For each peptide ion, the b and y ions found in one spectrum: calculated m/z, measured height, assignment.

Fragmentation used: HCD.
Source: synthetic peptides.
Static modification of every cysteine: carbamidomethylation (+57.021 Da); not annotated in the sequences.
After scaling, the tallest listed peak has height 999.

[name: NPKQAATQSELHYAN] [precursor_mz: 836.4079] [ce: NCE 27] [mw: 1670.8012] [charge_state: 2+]
#1 133.061 (79) = y1+
#2 340.198 (232) = b3+
#3 468.257 (247) = b4+
#4 504.220 (296) = y4+
#5 539.294 (150) = b5+
#6 610.331 (176) = b6+
#7 653.331 (756) = b12++
#8 730.860 (993) = y13++
#9 734.863 (569) = b13++
#10 770.381 (999) = b14++
#11 779.386 (602) = y14++
#12 833.379 (275) = y7+
#13 839.437 (162) = b8+
#14 1062.485 (338) = y9+
#15 1133.522 (230) = y10+
#16 1168.596 (310) = b11+
#17 1204.559 (329) = y11+
#18 1332.618 (336) = y12+
END

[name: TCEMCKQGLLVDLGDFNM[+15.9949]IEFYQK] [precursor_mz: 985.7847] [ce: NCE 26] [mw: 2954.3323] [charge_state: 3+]
#1 147.113 (665) = y1+
#2 262.086 (446) = b2+
#3 275.171 (434) = y2+
#4 391.128 (450) = b3+
#5 438.235 (726) = y3+
#6 498.191 (288) = b8++
#7 522.169 (428) = b4+
#8 585.303 (793) = y4+
#9 714.346 (877) = y5+
#10 718.323 (699) = b12++
#11 760.858 (272) = y12++
#12 827.430 (295) = y6+
#13 938.353 (333) = b7+
#14 974.465 (678) = y7+
#15 991.444 (319) = b17++
#16 1088.508 (548) = y8+
#17 1108.458 (566) = b9+
#18 1221.542 (445) = b10+
#19 1235.577 (394) = y9+
#20 1320.611 (337) = b11+
#21 1407.625 (999) = y11+
END

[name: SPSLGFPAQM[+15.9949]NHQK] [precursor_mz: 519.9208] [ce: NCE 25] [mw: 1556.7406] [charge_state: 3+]
#1 147.113 (39) = y1+
#2 185.092 (341) = b2+
#3 272.124 (103) = b3+
#4 275.171 (44) = y2+
#5 385.208 (42) = b4+
#6 401.187 (13) = y6++
#7 412.230 (17) = y3+
#8 442.230 (40) = b5+
#9 485.232 (784) = y8++
#10 558.766 (192) = y9++
#11 587.277 (999) = y10++
#12 589.298 (92) = b6+
#13 643.819 (351) = y11++
#14 673.309 (68) = y5+
#15 687.335 (889) = y12++
#16 735.862 (77) = y13++
#17 757.388 (19) = b8+
#18 801.367 (62) = y6+
#19 872.404 (41) = y7+
#20 969.457 (266) = y8+
#21 1173.547 (14) = y10+
END

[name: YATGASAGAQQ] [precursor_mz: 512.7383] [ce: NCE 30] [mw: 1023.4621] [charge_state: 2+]
#1 147.076 (999) = y1+
#2 235.108 (77) = b2+
#3 275.135 (56) = y2+
#4 336.155 (18) = b3+
#5 346.172 (15) = y3+
#6 393.177 (12) = b4+
#7 403.194 (23) = y4+
#8 464.214 (28) = b5+
#9 474.231 (12) = y5+
#10 561.263 (28) = y6+
#11 622.283 (19) = b7+
#12 679.305 (52) = b8+
#13 750.342 (22) = b9+
#14 861.406 (29) = y10+
END

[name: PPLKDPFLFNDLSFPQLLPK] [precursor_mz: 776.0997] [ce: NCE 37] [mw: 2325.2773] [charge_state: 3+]
#1 147.113 (217) = y1+
#2 195.113 (52) = b2+
#3 244.166 (999) = y2+
#4 308.197 (105) = b3+
#5 324.689 (21) = b6++
#6 348.226 (126) = y6++
#7 357.250 (258) = y3+
#8 398.224 (101) = b7++
#9 421.760 (31) = y7++
#10 436.292 (204) = b4+
#11 454.766 (150) = b8++
#12 470.334 (109) = y4+
#13 528.300 (82) = b9++
#14 551.319 (532) = b5+
#15 585.321 (79) = b10++
#16 598.392 (57) = y5+
#17 642.835 (278) = b11++
#18 695.445 (784) = y6+
#19 766.430 (45) = y13++
#20 795.440 (258) = b7+
#21 842.513 (191) = y7+
#22 908.524 (295) = b8+
#23 929.545 (370) = y8+
#24 1042.630 (117) = y9+
#25 1055.592 (110) = b9+
#26 1157.656 (81) = y10+
#27 1169.635 (24) = b10+
#28 1271.699 (79) = y11+
#29 1284.662 (99) = b11+
#30 1397.746 (21) = b12+
#31 1418.768 (22) = y12+
#32 1631.847 (27) = b14+
END

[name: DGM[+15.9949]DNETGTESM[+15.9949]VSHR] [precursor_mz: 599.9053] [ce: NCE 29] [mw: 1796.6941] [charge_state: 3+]
#1 173.056 (98) = b2+
#2 175.119 (66) = y1+
#3 312.178 (70) = y2+
#4 320.091 (267) = b3+
#5 366.677 (113) = y6++
#6 399.210 (239) = y3+
#7 431.198 (55) = y7++
#8 435.118 (72) = b4+
#9 481.722 (46) = y8++
#10 498.278 (214) = y4+
#11 510.232 (324) = y9++
#12 560.756 (538) = y10++
#13 625.278 (291) = y11++
#14 682.299 (384) = y12++
#15 732.346 (216) = y6+
#16 739.812 (999) = y13++
#17 813.330 (173) = y14++
#18 861.388 (108) = y7+
#19 1019.457 (90) = y9+
#20 1120.505 (58) = y10+
END

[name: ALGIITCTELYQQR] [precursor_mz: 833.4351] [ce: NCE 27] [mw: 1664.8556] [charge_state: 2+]
#1 175.119 (49) = y1+
#2 185.128 (106) = b2+
#3 242.150 (380) = b3+
#4 303.178 (73) = y2+
#5 355.234 (507) = b4+
#6 431.236 (161) = y3+
#7 468.318 (103) = b5+
#8 549.256 (24) = y8++
#9 569.366 (45) = b6+
#10 594.299 (209) = y4+
#11 599.780 (41) = y9++
#12 656.322 (49) = y10++
#13 707.383 (141) = y5+
#14 712.864 (13) = y11++
#15 729.396 (18) = b7+
#16 741.375 (21) = y12++
#17 797.917 (12) = y13++
#18 830.444 (8) = b8+
#19 836.426 (140) = y6+
#20 937.474 (231) = y7+
#21 959.487 (36) = b9+
#22 1072.571 (22) = b10+
#23 1097.504 (378) = y8+
#24 1198.552 (999) = y9+
#25 1235.634 (10) = b11+
#26 1311.636 (686) = y10+
#27 1424.720 (15) = y11+
#28 1481.742 (75) = y12+
#29 1491.751 (4) = b13+
END

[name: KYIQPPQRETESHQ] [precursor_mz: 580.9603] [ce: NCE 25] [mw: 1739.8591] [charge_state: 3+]
#1 147.076 (259) = y1+
#2 284.135 (37) = y2+
#3 292.166 (74) = b2+
#4 371.167 (122) = y3+
#5 405.250 (34) = b3+
#6 533.308 (60) = b4+
#7 556.260 (25) = y9++
#8 570.812 (23) = b9++
#9 604.786 (555) = y10++
#10 668.816 (174) = y11++
#11 685.857 (169) = b11++
#12 725.358 (515) = y12++
#13 729.373 (105) = b12++
#14 797.902 (368) = b13++
#15 806.889 (999) = y13++
#16 1208.565 (37) = y10+
END

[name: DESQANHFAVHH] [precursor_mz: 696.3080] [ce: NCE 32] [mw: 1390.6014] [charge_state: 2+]
#1 156.077 (999) = y1+
#2 245.077 (205) = b2+
#3 293.136 (156) = y2+
#4 332.109 (40) = b3+
#5 374.188 (12) = y6++
#6 392.204 (46) = y3+
#7 431.209 (11) = y7++
#8 460.167 (26) = b4+
#9 463.241 (87) = y4+
#10 466.728 (22) = y8++
#11 530.757 (22) = y9++
#12 531.205 (49) = b5+
#13 574.273 (146) = y10++
#14 610.310 (109) = y5+
#15 618.773 (33) = b11++
#16 638.794 (36) = y11++
#17 645.247 (11) = b6+
#18 747.369 (83) = y6+
#19 782.306 (99) = b7+
#20 861.411 (76) = y7+
#21 929.375 (100) = b8+
#22 932.449 (110) = y8+
#23 1000.412 (160) = b9+
#24 1060.507 (11) = y9+
#25 1099.480 (196) = b10+
#26 1147.539 (25) = y10+
#27 1236.539 (112) = b11+
END

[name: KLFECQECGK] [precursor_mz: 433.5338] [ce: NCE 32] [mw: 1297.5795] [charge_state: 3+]
#1 147.113 (405) = y1+
#2 182.586 (19) = y3++
#3 204.134 (632) = y2+
#4 242.186 (194) = b2+
#5 259.652 (18) = b4++
#6 364.165 (999) = y3+
#7 389.255 (347) = b3+
#8 391.152 (71) = y6++
#9 493.208 (632) = y4+
#10 518.297 (287) = b4+
#11 621.266 (156) = y5+
#12 678.328 (90) = b5+
#13 781.297 (73) = y6+
#14 806.387 (26) = b6+
END

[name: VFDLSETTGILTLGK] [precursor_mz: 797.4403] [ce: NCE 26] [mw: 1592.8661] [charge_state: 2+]
#1 147.113 (26) = y1+
#2 204.134 (234) = y2+
#3 247.144 (318) = b2+
#4 317.218 (152) = y3+
#5 362.171 (999) = b3+
#6 418.266 (262) = y4+
#7 475.255 (144) = b4+
#8 531.350 (227) = y5+
#9 560.316 (10) = y11++
#10 562.287 (79) = b5+
#11 616.858 (17) = y12++
#12 644.434 (59) = y6+
#13 674.372 (18) = y13++
#14 691.330 (60) = b6+
#15 701.456 (286) = y7+
#16 747.906 (65) = y14++
#17 792.377 (46) = b7+
#18 802.503 (292) = y8+
#19 893.425 (22) = b8+
#20 903.551 (496) = y9+
#21 950.447 (28) = b9+
#22 1032.594 (435) = y10+
#23 1063.531 (56) = b10+
#24 1119.626 (987) = y11+
#25 1176.615 (32) = b11+
#26 1232.710 (213) = y12+
#27 1277.662 (18) = b12+
#28 1347.737 (508) = y13+
#29 1390.746 (5) = b13+
#30 1447.768 (3) = b14+
#31 1494.805 (27) = y14+
END